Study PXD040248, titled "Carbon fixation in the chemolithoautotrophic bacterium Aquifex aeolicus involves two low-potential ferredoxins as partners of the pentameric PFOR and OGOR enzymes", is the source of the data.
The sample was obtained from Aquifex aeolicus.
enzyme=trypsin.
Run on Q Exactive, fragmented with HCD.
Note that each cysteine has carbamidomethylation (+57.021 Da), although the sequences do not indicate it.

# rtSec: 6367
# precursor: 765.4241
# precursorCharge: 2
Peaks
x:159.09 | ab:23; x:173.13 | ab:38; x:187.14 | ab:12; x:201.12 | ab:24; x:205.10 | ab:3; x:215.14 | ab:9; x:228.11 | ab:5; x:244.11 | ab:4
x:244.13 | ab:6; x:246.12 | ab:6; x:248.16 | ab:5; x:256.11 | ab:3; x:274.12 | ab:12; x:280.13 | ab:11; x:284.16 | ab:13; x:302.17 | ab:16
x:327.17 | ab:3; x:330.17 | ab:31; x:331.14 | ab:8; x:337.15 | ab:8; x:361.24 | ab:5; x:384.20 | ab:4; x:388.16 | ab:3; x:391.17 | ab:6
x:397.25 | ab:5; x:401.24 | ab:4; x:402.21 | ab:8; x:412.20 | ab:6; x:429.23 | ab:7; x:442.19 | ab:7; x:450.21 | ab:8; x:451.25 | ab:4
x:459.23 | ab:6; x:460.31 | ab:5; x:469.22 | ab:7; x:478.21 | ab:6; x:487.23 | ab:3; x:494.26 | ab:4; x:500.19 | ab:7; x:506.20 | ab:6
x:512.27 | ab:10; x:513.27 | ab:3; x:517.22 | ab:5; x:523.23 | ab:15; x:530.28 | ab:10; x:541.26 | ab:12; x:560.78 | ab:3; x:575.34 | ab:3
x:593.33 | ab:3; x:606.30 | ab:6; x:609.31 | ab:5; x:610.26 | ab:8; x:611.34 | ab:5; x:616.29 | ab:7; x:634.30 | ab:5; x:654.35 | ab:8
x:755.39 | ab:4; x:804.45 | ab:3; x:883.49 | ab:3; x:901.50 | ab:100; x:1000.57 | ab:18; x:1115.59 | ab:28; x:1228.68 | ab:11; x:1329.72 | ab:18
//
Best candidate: TVTLDVPTQDVITK, probability 99%
Mods: none; Calculated monoisotopic mass: 1528.8348 Da; Intensity explained: 64%; Bonds covered: 10 of 13; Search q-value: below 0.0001; Observed mass: 1528.834 Da; Residues whose order the peaks leave open: T1-V2, T8-Q9, T13-K14
Peak identities:
y(2)	248.16
y(3)	361.24
y(4)	460.31
y(5)	575.34
y(7)	804.45
y(8)	901.50
y(8)^2	451.25
y(9)	1000.57
y(10)	1115.59
y(11)	1228.68
y(12)	1329.72
b(2)	201.12
b(3)	302.17
b(5)	530.28
y(8)-H2O	883.49
b(3)-H2O	284.16
b(4)-H2O	397.25
b(5)-H2O	512.27
b(6)-H2O	611.34
a(2)	173.13
int TL-CO	187.14
int TL	215.14
int PTQ	327.17
int TLD	330.17
int VTLD	429.23
int PTQD	442.19
int PTQDV	541.26
int PTQDVI	654.35